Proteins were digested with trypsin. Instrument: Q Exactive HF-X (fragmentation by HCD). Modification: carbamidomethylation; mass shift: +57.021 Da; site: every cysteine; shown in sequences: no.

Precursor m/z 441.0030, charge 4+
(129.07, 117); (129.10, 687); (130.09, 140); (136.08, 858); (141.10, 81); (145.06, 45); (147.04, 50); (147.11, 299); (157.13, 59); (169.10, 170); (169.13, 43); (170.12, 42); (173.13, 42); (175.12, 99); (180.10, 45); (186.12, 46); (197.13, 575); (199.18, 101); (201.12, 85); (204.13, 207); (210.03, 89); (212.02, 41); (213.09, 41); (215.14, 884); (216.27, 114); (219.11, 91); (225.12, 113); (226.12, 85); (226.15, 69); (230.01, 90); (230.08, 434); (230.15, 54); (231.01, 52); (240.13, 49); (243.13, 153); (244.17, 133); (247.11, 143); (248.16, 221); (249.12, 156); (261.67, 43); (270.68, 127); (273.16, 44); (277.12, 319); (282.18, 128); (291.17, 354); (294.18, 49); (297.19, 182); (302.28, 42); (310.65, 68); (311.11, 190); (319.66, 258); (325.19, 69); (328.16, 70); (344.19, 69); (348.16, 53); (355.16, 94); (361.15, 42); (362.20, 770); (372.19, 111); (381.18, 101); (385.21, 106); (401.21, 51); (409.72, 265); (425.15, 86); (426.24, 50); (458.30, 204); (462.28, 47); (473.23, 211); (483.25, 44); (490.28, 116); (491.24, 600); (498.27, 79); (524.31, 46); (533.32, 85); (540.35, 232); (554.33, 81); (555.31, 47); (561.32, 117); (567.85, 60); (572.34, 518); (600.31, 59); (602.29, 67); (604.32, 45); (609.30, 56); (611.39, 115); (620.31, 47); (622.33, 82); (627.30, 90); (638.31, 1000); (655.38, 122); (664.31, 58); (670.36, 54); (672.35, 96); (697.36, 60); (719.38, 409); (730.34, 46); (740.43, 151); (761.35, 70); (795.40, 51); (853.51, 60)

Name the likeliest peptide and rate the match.
GSKPQEPAIIEAPAKPK
P(correct): 0.99

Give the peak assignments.
129.10 = y1-18; 130.09 = y1-17; 145.06 = b2; 147.11 = y1; 226.15 = y2-18; 244.17 = y2; 270.68 = y5^2+; 273.16 = b3; 362.20 = y7-17^2+; 498.27 = b5; 540.35 = y5; 567.85 = y11^2+; 609.30 = b6-18; 611.39 = y6; 627.30 = b6; 740.43 = y7; 795.40 = b8; 853.51 = y8
Probably mixed in: YM[Oxidation]NPLTK/2 at m/z 441.72, with 248.16 = y2; 311.11 = b2; 425.15 = b3; 458.30 = y4; 572.34 = y5; 719.38 = y6